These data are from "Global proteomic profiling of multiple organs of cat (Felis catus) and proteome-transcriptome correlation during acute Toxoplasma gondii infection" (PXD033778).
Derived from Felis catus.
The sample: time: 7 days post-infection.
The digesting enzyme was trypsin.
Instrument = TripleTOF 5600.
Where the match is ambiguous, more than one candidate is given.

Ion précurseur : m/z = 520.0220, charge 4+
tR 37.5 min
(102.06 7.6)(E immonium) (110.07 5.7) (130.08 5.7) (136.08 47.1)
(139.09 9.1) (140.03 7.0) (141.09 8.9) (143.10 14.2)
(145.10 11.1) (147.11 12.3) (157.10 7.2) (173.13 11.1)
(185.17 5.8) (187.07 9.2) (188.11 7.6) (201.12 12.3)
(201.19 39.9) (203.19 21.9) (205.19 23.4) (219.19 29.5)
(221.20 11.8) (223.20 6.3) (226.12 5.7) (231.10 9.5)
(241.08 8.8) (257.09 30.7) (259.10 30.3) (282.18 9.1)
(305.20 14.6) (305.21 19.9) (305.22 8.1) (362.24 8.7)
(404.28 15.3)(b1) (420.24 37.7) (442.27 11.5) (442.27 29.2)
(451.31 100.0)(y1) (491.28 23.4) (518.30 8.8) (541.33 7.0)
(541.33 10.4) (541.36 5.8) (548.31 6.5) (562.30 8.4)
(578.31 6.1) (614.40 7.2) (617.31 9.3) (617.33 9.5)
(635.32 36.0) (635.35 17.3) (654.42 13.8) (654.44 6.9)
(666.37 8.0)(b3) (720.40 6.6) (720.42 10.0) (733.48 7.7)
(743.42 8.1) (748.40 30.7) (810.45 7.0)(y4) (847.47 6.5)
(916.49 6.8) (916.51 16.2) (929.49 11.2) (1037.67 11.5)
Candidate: [iTRAQ8plex]-VDFTEEEINNMK[iTRAQ8plex]
Probability correct: 90%
Also possible: none close
Modified residues: an iTRAQ 8-plex tag on the N-terminus and an iTRAQ 8-plex tag on K12; Calculated monoisotopic mass: 2076.0659 Da; Precursor mass error: -3.4 ppm; Explained intensity: 14%; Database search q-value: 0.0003; From protein: IQ motif containing GTPase activating protein 1 (IQGAP1, A0ABI7Y4J9); Location: 175-186; Protein's organism: Felis catus; Order not shown by the fragments: D2-F3, T4-I8, N9-M11